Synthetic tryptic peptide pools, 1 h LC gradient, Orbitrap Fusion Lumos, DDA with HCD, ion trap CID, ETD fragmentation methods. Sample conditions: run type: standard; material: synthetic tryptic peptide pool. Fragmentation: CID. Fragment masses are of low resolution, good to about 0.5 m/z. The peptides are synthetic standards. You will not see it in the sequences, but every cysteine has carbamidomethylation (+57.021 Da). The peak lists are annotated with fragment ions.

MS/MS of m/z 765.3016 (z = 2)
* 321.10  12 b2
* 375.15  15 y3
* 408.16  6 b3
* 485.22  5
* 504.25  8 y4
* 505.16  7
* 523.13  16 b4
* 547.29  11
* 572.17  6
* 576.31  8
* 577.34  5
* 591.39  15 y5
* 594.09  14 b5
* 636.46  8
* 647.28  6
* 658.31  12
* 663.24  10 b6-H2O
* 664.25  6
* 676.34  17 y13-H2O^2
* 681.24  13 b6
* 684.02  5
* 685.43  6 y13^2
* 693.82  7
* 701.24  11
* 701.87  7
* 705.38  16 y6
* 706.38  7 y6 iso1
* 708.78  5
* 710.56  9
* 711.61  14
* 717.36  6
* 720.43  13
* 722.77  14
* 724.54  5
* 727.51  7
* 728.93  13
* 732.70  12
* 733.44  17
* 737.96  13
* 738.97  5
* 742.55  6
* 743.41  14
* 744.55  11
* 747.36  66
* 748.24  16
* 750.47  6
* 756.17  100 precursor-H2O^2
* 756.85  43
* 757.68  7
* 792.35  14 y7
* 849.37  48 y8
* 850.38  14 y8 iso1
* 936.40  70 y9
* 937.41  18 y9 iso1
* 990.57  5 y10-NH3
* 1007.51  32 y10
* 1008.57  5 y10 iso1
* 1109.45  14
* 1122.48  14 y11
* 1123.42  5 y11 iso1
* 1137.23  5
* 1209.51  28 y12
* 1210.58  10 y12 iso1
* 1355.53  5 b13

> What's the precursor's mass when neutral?
1528.589 Da = 2 × (m/z − 1.00728).

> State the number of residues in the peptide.
The peptide has 14 residues.

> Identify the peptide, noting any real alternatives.
CCSDASGSNSESLR (99%)